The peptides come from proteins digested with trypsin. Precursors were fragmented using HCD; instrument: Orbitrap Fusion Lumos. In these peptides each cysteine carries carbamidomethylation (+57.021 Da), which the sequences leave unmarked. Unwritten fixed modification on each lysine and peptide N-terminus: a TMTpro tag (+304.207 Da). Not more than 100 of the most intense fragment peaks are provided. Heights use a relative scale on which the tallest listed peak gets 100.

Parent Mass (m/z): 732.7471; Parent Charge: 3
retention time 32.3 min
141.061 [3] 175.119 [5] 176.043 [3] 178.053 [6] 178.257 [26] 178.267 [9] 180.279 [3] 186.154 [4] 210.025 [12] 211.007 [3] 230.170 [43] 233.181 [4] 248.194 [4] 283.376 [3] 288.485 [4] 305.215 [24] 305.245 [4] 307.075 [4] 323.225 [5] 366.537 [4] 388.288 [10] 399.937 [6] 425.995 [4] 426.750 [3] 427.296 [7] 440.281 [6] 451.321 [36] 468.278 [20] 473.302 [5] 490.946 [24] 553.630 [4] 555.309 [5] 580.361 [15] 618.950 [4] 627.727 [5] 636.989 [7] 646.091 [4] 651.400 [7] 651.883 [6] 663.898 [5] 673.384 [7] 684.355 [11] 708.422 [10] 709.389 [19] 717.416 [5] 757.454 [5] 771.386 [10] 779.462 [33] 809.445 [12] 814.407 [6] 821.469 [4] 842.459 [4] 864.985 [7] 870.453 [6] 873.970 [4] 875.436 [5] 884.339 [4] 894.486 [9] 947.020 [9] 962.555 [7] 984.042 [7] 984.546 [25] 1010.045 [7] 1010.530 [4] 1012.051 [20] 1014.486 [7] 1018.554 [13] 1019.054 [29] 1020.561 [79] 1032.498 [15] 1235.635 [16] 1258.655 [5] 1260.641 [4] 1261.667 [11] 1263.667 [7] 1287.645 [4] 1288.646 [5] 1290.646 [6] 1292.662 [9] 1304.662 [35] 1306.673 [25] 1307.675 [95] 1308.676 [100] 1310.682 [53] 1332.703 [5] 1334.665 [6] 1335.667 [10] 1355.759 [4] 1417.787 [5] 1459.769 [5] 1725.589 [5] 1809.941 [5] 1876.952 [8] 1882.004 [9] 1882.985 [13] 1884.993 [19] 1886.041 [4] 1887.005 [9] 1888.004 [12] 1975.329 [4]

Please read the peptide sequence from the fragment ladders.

The precursor has m/z 732.7471 and charge 3+, which gives a neutral mass of 2195.219 Da.

Reading the y ions from the C-terminus, with water plus a proton (19.018) as the start:
y1 451.321: +432.303 = K(+304.21)
y2 580.361: +129.040 = E
y3 708.422: +128.061 = Q
y4 779.462: +71.040 = A
y5 894.486: +115.024 = D
What is left from the last y ion to MH+: 1301.74 = residues not identified by this step

Start at 1.007 (a proton) and follow the b series from the N-terminus:
b1 468.278: +467.271 = Y with the terminal +304.21
b2 555.309: +87.031 = S
b3 684.355: +129.046 = E
b4 771.386: +87.031 = S
b5 870.453: +99.067 = V
b7 1417.787: +547.334 = a gap that may be D + K(+304.21) (this step gives no order)

Across the two ladders, b 870.453 to the complement of y 894.486: 432.30 = K(+304.21)

Matched to YSESVKDAQEK, 2195.226 Da calc.

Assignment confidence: 99%
Fragment matches: 305.215 (tag ion) | 440.281 (a1) | 451.321 (y1) | 468.278 (b1) | 555.309 (b2) | 580.361 (y2) | 651.883 (b6++) | 663.898 (y6++) | 684.355 (b3) | 708.422 (y3) | 709.389 (b7++) | 771.386 (b4) | 779.462 (y4) | 821.469 (y9++) | 842.459 (a5) | 864.985 (y10++) | 870.453 (b5) | 894.486 (y5) | 1417.787 (b7)